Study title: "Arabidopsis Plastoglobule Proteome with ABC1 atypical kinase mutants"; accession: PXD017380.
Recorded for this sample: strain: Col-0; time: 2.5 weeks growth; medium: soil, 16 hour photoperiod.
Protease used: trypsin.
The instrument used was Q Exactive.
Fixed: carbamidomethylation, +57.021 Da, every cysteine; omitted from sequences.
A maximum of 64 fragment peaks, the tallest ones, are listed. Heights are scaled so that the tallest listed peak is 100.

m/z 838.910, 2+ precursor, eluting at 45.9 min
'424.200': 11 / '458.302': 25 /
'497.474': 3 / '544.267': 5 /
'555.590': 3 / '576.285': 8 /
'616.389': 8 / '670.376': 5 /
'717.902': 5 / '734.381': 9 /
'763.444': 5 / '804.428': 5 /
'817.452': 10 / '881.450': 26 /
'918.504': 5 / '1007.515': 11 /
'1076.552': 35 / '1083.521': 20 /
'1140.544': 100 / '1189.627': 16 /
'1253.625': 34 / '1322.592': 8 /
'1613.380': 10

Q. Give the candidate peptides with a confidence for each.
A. EFFLGW[Oxidation]FM[Oxidation]EPLTK (confidence 0.90)

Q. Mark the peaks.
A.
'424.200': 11 [unassigned] / '458.302': 25 [y4] /
'497.474': 3 [unassigned] / '544.267': 5 [unassigned] /
'555.590': 3 [unassigned] / '576.285': 8 [b5-H2O] /
'616.389': 8 [unassigned] / '670.376': 5 [y6-CH4SO] /
'717.902': 5 [unassigned] / '734.381': 9 [y6] /
'763.444': 5 [unassigned] / '804.428': 5 [unassigned] /
'817.452': 10 [y7-CH4SO] / '881.450': 26 [y7] /
'918.504': 5 [unassigned] / '1007.515': 11 [unassigned] /
'1076.552': 35 [y9-CH4SO] / '1083.521': 20 [y8] /
'1140.544': 100 [y9] / '1189.627': 16 [y10-CH4SO] /
'1253.625': 34 [y10] / '1322.592': 8 [unassigned] /
'1613.380': 10 [unassigned]

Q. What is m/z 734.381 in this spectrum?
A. m/z 734.381 represents y6, namely the last 6 residues (MEPLTK), charge 1+.

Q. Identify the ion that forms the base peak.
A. m/z 1140.544, ion y9, the last 9 residues (GWFMEPLTK), charge 1+.

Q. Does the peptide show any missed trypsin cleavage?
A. No site was missed.